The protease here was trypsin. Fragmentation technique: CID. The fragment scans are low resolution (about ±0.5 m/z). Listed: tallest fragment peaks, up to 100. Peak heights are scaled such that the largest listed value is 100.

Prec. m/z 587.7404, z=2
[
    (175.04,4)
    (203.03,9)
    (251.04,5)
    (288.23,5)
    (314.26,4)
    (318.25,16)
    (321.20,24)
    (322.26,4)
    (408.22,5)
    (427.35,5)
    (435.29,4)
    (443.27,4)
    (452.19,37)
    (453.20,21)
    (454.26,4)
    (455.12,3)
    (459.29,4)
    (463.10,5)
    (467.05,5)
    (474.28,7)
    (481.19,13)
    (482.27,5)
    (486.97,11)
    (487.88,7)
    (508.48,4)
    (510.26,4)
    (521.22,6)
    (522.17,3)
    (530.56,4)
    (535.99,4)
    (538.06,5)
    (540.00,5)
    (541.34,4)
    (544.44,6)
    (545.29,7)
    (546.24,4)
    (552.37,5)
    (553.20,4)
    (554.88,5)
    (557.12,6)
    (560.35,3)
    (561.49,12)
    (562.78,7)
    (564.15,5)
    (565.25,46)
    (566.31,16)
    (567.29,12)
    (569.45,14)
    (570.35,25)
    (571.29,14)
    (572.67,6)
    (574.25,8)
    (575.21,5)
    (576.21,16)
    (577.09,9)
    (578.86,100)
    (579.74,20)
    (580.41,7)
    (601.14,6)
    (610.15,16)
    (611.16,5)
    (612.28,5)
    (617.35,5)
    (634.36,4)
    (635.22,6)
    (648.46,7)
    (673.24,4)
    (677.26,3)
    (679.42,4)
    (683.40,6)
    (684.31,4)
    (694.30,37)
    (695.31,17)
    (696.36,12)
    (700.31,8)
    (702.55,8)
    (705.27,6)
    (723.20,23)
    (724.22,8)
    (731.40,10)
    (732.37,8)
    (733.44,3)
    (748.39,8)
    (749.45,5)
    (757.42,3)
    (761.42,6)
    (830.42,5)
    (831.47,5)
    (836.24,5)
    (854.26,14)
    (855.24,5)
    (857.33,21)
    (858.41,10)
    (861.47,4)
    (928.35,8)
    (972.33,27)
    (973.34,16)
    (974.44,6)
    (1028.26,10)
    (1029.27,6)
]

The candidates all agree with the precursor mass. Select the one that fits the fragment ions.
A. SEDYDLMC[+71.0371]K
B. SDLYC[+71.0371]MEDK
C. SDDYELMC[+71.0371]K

C = SDDYELMC[+71.0371]K. Matches among the b and y ions: 8 for A, 7 for B and 15 for C.

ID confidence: 90%
Marked peaks: 175.04 a2+, 203.03 b2+, 321.20 y2+, 452.19 y3+, 463.10 b4-H2O+, 481.19 b4+, 482.27 b4+ isotope, 486.97 y7++, 565.25 y4+, 566.31 y4+ isotope, 578.86 prec-H2O++, 610.15 b5+, 611.16 b5+ isotope, 677.26 y5-NH3+, 694.30 y5+, 695.31 y5+ isotope, 705.27 b6-H2O+, 723.20 b6+, 724.22 b6+ isotope, 836.24 b7-H2O+, 854.26 b7+, 855.24 b7+ isotope, 857.33 y6+, 858.41 y6+ isotope, 972.33 y7+, 973.34 y7+ isotope, 1028.26 b8+, 1029.27 b8+ isotope